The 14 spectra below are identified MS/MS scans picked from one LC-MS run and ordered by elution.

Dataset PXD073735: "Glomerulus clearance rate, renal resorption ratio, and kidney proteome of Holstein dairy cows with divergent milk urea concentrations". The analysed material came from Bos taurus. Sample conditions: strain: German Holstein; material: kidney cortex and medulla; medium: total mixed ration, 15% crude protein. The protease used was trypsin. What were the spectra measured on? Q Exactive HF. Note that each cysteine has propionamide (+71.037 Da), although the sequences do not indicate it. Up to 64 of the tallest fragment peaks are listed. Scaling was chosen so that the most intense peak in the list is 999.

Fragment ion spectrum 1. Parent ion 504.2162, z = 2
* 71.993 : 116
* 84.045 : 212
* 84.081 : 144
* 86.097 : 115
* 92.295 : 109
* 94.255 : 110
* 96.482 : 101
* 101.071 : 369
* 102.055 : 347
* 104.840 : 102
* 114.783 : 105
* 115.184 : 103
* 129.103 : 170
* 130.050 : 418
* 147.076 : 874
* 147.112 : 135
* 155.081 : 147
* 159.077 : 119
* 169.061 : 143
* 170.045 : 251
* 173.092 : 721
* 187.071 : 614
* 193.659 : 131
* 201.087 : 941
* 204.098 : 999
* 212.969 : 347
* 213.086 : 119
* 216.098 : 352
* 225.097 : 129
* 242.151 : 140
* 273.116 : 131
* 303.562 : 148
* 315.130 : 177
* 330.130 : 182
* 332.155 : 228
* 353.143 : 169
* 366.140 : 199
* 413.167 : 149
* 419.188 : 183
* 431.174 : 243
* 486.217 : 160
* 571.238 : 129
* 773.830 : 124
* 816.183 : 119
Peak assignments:
* 147.076 = y1 +Q
* 204.098 = y2 +G
* 332.155 = y3 +Q
* 419.188 = y4 +S
* 201.087 = b2 +AE
* 330.130 = b3 +E
* 431.174 = b4 +T
* 130.050 = y1-NH3
* 187.071 = y2-NH3
* 315.130 = y3-NH3
* 413.167 = b4-H2O
* 571.238 = b6-H2O
* 173.092 = a2
* 159.077 = int. SA
* 216.098 = int. SQ
* 84.045 = immonium E-H2O
* 101.071 = immonium Q
* 102.055 = immonium E
Peptide candidates:
- AEETSASQGQ (99%)
Modifications: none | Calculated mass: 1006.4203 Da | Precursor mass error: -2.5 ppm | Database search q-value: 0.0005

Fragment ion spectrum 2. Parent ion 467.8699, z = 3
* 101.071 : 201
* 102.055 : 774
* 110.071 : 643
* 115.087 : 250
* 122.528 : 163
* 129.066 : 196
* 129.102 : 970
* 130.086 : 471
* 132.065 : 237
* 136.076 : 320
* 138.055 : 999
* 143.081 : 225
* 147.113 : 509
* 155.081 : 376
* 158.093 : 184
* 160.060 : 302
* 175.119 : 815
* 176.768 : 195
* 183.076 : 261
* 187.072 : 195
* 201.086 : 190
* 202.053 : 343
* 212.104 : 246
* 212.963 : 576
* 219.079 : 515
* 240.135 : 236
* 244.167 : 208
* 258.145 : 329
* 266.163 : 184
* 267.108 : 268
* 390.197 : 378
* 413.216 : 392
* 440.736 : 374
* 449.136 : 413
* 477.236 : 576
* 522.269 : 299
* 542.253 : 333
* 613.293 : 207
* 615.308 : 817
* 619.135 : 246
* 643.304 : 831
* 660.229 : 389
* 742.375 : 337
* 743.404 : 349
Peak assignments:
* 147.113 = y1 +K
* 413.216 = y3 +HE
* 542.253 = y4 +E
* 643.304 = y5 +T
* 742.375 = y6 +V
* 477.236 = y8^2 +PN
* 219.079 = b2 +AM[Oxidation]
* 449.136 = b4 +DD
* 660.229 = b6 +PN
* 129.102 = y1-H2O
* 130.086 = y1-NH3
* 258.145 = y2-H2O
* 155.081 = b2-CH4SO
* 102.055 = immonium E
* 110.071 = immonium H
Peptide candidates:
- AM[Oxidation]DDPNVTEHEK (99%)
Modifications: oxidation on M2 | Calculated mass: 1400.5878 Da | Precursor mass error: +0.0 ppm | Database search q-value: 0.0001

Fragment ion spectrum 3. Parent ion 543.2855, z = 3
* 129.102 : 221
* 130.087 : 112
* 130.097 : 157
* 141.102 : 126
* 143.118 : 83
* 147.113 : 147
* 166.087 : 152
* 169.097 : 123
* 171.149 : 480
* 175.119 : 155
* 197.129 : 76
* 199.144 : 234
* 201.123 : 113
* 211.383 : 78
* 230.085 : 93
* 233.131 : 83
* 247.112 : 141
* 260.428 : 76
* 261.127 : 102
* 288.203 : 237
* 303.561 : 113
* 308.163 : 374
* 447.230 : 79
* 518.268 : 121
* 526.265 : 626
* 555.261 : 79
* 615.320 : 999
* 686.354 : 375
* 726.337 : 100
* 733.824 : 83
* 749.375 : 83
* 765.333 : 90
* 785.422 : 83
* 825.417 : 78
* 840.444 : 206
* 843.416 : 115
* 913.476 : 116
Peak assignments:
* 175.119 = y1 +R
* 447.230 = y4 +NSA
* 518.268 = y5 +A
* 615.320 = y6 +P
* 308.163 = y6^2
* 686.354 = y7 +A
* 785.422 = y8 +V
* 913.476 = y10 +GA
* 199.144 = b2 +VV
* 843.416 = b10
* 825.417 = b10-H2O
* 171.149 = a2
* 141.102 = int. AP-CO
* 169.097 = int. AP
Peptide candidates:
- VVSSGPSTGAVAPANSAR (90%)
Modifications: none | Calculated mass: 1626.8325 Da | Precursor mass error: +1.3 ppm | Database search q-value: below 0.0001

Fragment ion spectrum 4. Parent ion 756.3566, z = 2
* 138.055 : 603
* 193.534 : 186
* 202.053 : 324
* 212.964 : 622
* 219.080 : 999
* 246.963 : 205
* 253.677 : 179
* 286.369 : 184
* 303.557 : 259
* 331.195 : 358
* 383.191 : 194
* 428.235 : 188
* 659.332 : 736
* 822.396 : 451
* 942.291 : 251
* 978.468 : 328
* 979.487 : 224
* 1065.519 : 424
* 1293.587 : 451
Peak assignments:
* 331.195 = y3 +PSK
* 659.332 = y7
* 822.396 = y8 +Y
* 1065.519 = y11 +SGV
* 219.080 = b2 +AM[Oxidation]
* 383.191 = b4-CH4SO
Peptide candidates:
- AM[Oxidation]LDSGVYPSGSPSK (90%)
Modifications: oxidation on M2 | Calculated mass: 1510.6974 Da | Precursor mass error: +0.9 ppm | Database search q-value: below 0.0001

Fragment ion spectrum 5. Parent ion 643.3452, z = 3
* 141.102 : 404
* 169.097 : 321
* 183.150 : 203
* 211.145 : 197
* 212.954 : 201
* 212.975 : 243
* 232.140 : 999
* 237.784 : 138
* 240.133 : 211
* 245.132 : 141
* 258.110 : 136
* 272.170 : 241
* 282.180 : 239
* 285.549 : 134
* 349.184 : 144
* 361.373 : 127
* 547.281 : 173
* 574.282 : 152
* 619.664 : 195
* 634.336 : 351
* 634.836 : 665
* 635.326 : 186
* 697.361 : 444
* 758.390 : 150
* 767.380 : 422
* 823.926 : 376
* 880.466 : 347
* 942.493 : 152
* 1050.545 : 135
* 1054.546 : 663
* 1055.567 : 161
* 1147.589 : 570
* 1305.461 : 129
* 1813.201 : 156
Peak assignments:
* 272.170 = y2 +PR
* 697.361 = y6
* 349.184 = y6^2
* 1147.589 = y12
* 767.380 = y15^2 +EEK
* 823.926 = y16^2 +L
* 880.466 = y17^2 +L
* 619.664 = y18^3 +P
* 169.097 = b2 +AP
* 282.180 = b3 +L
* 141.102 = a2
* 240.133 = int. AAP
Peptide candidates:
- APLLEEKPGPGAAPQAEPR (90%)
Modifications: none | Calculated mass: 1927.0163 Da | Precursor mass error: -1.3 ppm | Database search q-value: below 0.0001

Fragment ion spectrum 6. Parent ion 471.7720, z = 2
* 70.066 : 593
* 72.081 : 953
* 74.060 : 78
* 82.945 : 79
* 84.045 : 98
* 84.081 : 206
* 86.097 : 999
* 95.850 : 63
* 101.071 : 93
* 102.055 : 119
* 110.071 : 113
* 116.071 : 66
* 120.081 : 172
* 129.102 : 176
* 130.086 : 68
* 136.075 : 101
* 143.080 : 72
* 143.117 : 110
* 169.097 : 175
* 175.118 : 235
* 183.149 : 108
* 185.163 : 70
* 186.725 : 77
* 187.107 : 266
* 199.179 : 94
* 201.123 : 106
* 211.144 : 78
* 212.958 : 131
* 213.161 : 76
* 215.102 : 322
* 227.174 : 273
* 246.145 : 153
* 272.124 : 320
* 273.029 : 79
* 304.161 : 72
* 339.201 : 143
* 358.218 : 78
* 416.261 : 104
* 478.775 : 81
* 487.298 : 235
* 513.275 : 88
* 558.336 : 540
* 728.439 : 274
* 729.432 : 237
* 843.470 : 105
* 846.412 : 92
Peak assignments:
* 175.118 = y1 +R
* 416.261 = y3 +LQ
* 487.298 = y4 +A
* 558.336 = y5 +A
* 728.439 = y7 +GL
* 843.470 = y8 +D
* 215.102 = b2 +VD
* 272.124 = b3 +G
* 187.107 = a2
* 143.080 = int. AA
* 72.081 = immonium V
* 84.045 = immonium Q-NH3
* 86.097 = immonium L/I
* 101.071 = immonium Q
Peptide candidates:
- VDGLAALQR (99%)
Modifications: none | Calculated mass: 941.5294 Da | Precursor mass error: +0.0 ppm | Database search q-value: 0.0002

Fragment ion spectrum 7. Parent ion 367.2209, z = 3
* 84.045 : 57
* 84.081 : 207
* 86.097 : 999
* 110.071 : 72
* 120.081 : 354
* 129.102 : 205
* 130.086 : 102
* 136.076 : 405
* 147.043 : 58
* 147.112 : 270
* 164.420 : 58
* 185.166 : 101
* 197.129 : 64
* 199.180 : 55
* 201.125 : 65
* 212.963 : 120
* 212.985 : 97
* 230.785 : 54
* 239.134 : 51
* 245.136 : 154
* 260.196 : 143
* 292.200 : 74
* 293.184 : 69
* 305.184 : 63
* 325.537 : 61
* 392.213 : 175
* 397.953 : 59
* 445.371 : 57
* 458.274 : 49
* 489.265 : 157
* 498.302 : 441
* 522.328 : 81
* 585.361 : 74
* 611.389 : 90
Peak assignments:
* 147.112 = y1 +K
* 305.184 = y3 +GT
* 392.213 = y4 +S
* 489.265 = y5 +P
* 245.136 = y5^2
* 498.302 = b4
* 611.389 = b5 +L
* 129.102 = y1-H2O
* 130.086 = y1-NH3
* 84.081 = immonium K-NH3
* 86.097 = immonium L/I
Peptide candidates:
- LRLDLPSGTK (99%)
Modifications: none | Calculated mass: 1098.6397 Da | Precursor mass error: +1.1 ppm | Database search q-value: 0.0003

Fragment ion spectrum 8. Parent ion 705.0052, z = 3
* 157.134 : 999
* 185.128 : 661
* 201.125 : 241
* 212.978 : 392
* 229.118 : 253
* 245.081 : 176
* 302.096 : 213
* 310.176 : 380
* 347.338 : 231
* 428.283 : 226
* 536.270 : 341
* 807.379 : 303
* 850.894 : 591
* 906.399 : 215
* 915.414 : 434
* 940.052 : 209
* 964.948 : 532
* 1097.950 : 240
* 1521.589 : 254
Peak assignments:
* 310.176 = y2 +YK
* 536.270 = y4 +PE
* 807.379 = y13^2
* 850.894 = y14^2 +S
* 915.414 = y15^2 +E
* 964.948 = y16^2 +V
* 185.128 = b2 +AI
* 906.399 = y15-H2O^2
* 157.134 = a2
* 201.125 = int. VE-CO
* 229.118 = int. VE
Peptide candidates:
- AIVESGTEEENYRVPEYK (90%)
Modifications: none | Calculated mass: 2112.0011 Da | Precursor mass error: -3.5 ppm | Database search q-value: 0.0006

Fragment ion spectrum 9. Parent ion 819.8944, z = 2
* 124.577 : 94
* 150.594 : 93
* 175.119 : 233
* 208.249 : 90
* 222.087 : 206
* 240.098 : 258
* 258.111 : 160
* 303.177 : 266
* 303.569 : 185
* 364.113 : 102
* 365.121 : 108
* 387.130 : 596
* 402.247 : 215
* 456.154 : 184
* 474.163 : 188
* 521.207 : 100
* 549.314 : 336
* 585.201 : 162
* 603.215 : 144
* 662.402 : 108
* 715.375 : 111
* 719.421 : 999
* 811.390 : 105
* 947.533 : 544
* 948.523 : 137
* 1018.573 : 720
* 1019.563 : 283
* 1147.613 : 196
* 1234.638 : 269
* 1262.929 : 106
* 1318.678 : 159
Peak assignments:
* 175.119 = y1 +R
* 303.177 = y2 +Q
* 402.247 = y3 +V
* 549.314 = y4 +F
* 662.402 = y5 +L
* 719.421 = y6 +G
* 947.533 = y8 +EV
* 1018.573 = y9 +A
* 1147.613 = y10 +E
* 1234.638 = y11 +S
* 258.111 = b2 +EQ
* 240.098 = b2-H2O
* 387.130 = b3-H2O
* 474.163 = b4-H2O
* 603.215 = b5-H2O
* 811.390 = precursor-NH3^2
Peptide candidates:
- EQM[Oxidation]SEAEVGLFVQR (99%)
Modifications: oxidation on M3 | Calculated mass: 1637.7719 Da | Precursor mass error: +1.4 ppm | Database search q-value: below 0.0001

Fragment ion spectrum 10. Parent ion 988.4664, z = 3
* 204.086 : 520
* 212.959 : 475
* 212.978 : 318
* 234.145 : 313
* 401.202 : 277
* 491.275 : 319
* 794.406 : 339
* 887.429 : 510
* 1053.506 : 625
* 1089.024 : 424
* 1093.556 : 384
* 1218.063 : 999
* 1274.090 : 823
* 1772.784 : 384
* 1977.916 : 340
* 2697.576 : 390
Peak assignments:
* 234.145 = y2 +SK
* 794.406 = y7
* 1093.556 = y10 +GEL
* 1053.506 = y19^2
* 1089.024 = y20^2 +A
* 1218.063 = y23^2 +GSN
* 401.202 = b4
Peptide candidates:
- TGIEQGSNAGYLSESQTFGELAMTKESK (90%)
Modifications: none | Calculated mass: 2962.3866 Da | Precursor mass error: -3.1 ppm | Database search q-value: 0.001

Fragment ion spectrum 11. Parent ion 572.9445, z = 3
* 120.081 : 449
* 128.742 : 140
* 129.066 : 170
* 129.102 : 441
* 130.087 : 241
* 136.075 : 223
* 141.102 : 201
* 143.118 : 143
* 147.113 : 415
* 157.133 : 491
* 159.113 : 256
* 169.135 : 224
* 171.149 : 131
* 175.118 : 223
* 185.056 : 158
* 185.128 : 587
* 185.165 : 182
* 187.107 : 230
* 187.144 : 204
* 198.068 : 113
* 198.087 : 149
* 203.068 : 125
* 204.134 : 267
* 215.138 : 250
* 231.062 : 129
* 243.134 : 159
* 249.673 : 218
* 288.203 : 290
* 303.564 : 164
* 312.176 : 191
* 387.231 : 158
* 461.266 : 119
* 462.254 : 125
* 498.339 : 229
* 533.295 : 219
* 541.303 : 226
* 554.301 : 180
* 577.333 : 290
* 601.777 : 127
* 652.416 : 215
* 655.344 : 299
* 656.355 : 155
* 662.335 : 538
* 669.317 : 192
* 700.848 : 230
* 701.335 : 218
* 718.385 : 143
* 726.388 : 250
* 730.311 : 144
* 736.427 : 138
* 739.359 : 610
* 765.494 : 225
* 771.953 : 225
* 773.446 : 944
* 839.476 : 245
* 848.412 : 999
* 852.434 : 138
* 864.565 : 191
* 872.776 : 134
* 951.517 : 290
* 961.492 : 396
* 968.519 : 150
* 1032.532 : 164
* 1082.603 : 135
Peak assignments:
* 175.118 = y1 +R
* 312.176 = y2 +H
* 554.301 = y4 +LE
* 655.344 = y5 +T
* 726.388 = y6 +A
* 839.476 = y7 +L
* 968.519 = y8 +E
* 541.303 = y9^2 +L
* 231.062 = b2 +DD
* 203.068 = a2
* 136.075 = immonium Y
Peptide candidates:
- DDNQYLELATLEHR (90%)
Modifications: none | Calculated mass: 1715.8115 Da | Precursor mass error: +0.1 ppm | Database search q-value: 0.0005

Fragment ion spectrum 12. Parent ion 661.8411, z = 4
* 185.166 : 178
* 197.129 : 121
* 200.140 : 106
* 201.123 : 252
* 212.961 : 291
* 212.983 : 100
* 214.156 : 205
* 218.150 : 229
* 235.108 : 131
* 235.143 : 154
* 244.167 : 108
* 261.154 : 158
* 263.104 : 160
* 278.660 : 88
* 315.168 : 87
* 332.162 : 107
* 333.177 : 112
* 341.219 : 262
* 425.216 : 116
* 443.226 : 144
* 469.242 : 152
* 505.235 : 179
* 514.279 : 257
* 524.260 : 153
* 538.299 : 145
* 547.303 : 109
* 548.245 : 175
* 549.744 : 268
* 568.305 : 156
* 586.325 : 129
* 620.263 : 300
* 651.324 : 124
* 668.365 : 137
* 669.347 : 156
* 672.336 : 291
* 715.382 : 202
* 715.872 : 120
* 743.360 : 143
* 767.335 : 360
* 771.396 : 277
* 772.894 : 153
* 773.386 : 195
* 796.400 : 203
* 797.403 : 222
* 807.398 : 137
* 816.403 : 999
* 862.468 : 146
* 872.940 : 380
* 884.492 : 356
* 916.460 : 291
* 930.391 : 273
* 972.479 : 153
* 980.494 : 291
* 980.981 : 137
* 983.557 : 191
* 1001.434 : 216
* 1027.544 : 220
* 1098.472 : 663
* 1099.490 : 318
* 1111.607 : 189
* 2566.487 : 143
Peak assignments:
* 244.167 = y2 +PK
* 341.219 = y3 +P
* 672.336 = y6 +SPM[Oxidation]
* 772.894 = y13^2
* 816.403 = y14^2 +S
* 980.494 = y17^2 +RTA
* 201.123 = b2 +SI
* 425.216 = b4 +HS
* 538.299 = b5 +I
* 807.398 = y14-H2O^2
Peptide candidates:
- SIHSIFRTASM[Oxidation]VCLNKPSPM[Oxidation]PPK (90%)
- QISNLQQSISDAEQRGENALKDAK at M+1 (5%)
More than one peptide fits the precursor and some of the fragments.
Modifications: oxidation on M11 and oxidation on M20 | Calculated mass: 2643.3335 Da | Precursor mass error: +0.7 ppm | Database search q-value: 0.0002

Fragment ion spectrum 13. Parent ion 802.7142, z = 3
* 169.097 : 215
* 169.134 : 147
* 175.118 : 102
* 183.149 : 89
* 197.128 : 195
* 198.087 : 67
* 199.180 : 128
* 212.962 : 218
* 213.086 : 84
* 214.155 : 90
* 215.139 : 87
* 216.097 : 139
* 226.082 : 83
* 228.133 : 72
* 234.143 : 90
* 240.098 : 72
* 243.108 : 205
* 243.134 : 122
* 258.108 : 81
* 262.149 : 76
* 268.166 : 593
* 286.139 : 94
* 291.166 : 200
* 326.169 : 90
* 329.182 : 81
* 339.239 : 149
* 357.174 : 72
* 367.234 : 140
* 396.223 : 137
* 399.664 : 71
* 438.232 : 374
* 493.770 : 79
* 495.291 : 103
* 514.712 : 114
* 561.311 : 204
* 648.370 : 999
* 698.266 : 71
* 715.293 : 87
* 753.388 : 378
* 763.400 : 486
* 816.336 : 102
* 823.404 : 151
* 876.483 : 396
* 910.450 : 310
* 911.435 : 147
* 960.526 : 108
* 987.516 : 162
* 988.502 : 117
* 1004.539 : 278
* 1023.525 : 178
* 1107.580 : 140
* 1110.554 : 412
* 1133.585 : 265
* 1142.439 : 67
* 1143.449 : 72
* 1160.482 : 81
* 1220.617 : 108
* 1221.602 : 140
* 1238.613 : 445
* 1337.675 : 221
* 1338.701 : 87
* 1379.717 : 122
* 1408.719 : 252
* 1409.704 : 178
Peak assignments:
* 234.143 = y2 +SK
* 291.166 = y3 +G
* 438.232 = y4 +F
* 648.370 = y6 +PI
* 763.400 = y7 +D
* 876.483 = y8 +I
* 1004.539 = y9 +Q
* 1133.585 = y10 +E
* 243.108 = b2 +NQ
* 715.293 = b6
* 816.336 = b7 +T
* 1160.482 = b10 +ETN
* 987.516 = y9-NH3
* 493.770 = y9-H2O^2
* 226.082 = b2-NH3
* 698.266 = b6-NH3
* 1143.449 = b10-NH3
* 326.169 = int. IDP
* 329.182 = int. TNL
* 357.174 = int. NLE
Peptide candidates:
- NQEDDLTETNLEQIDPIFGSK (99%)
Modifications: none | Calculated mass: 2405.1234 Da | Precursor mass error: -1.1 ppm | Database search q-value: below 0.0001
Probable co-eluting peptide: VPAVQSLSFDWISR, charge 2, m/z 802.92; its peaks: y1 175.118, b2 197.128, y2 262.149, b3 268.166, b4 367.234, b5 495.291, y4 561.311, y6 823.404, y8 1023.525, y9 1110.554, y10 1238.613, y11 1337.675, y12 1408.719

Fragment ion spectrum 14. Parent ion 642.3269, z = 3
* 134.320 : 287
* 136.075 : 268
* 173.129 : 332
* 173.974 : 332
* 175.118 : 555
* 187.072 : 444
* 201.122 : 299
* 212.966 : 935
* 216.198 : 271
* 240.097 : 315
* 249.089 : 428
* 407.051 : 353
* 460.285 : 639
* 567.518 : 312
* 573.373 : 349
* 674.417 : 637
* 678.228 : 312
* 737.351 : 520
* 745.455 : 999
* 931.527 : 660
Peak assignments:
* 175.118 = y1 +R
* 460.285 = y4 +SVV
* 573.373 = y5 +L
* 674.417 = y6 +T
* 745.455 = y7 +A
* 931.527 = y9 +GE
* 249.089 = b2 +TM[Oxidation]
* 737.351 = b6
* 173.129 = int. LS-CO
* 187.072 = int. GE
* 201.122 = int. LS
Peptide candidates:
- TM[Oxidation]VEFLEQGEATLSVVR (99%)
Modifications: oxidation on M2 | Calculated mass: 1923.9612 Da | Precursor mass error: -1.2 ppm | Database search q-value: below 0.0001